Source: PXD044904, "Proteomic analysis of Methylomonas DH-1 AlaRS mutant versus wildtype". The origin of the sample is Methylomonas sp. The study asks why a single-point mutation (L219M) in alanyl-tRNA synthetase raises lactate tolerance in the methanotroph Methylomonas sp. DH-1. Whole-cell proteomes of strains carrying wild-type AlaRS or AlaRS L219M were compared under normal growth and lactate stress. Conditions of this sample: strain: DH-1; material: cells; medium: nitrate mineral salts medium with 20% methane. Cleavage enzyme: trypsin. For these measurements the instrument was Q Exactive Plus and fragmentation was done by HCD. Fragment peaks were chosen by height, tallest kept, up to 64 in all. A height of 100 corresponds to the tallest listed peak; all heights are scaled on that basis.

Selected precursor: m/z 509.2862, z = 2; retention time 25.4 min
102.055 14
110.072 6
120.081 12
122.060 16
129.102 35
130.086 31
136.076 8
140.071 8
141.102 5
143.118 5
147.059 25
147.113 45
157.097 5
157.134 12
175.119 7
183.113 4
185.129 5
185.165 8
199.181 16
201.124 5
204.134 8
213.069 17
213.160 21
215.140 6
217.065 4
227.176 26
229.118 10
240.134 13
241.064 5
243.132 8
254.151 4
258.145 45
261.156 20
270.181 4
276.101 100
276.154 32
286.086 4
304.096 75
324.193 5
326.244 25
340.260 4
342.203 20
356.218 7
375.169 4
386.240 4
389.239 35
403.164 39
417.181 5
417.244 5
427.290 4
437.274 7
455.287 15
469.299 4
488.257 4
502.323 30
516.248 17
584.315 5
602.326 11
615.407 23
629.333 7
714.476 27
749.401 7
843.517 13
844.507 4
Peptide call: [Carbamyl]-MEVILLEK
Posterior probability: 0.85
Mods: carbamylation on the N-terminus
Formula: C45H80N10O14S
Precursor error: +0.2 ppm
Cleavages seen: 7 of 7
Order not shown by the fragments: none
Fragment annotation:
102.055 14 Imm-E
110.072 6 n/a
120.081 12 n/a
122.060 16 n/a
129.102 35 y1-H2O+
130.086 31 y1-NH3+
136.076 8 n/a
140.071 8 n/a
141.102 5 n/a
143.118 5 n/a
147.059 25 a1+
147.113 45 y1+
157.097 5 n/a
157.134 12 n/a
175.119 7 n/a
183.113 4 n/a
185.129 5 n/a
185.165 8 internal VI-CO
199.181 16 internal IL-CO
201.124 5 internal EV-CO
204.134 8 n/a
213.069 17 n/a
213.160 21 internal VI
215.140 6 internal LE-CO
217.065 4 n/a
227.176 26 internal IL
229.118 10 internal EV
240.134 13 n/a
241.064 5 n/a
243.132 8 internal LE
254.151 4 n/a
258.145 45 y2-H2O+
261.156 20 n/a
270.181 4 n/a
276.101 100 a2+
276.154 32 y2+
286.086 4 b2-H2O+
304.096 75 b2+
324.193 5 internal EVI-H2O
326.244 25 internal VIL
340.260 4 internal ILL
342.203 20 internal EVI
356.218 7 internal LLE
375.169 4 a3+
386.240 4 n/a
389.239 35 y3+
403.164 39 b3+
417.181 5 n/a
417.244 5 n/a
427.290 4 n/a
437.274 7 n/a
455.287 15 internal EVIL
469.299 4 internal ILLE
488.257 4 a4+
502.323 30 y4+
516.248 17 b4+
584.315 5 n/a
602.326 11 n/a
615.407 23 y5+
629.333 7 b5+
714.476 27 y6+
749.401 7 n/a
843.517 13 y7+
844.507 4 n/a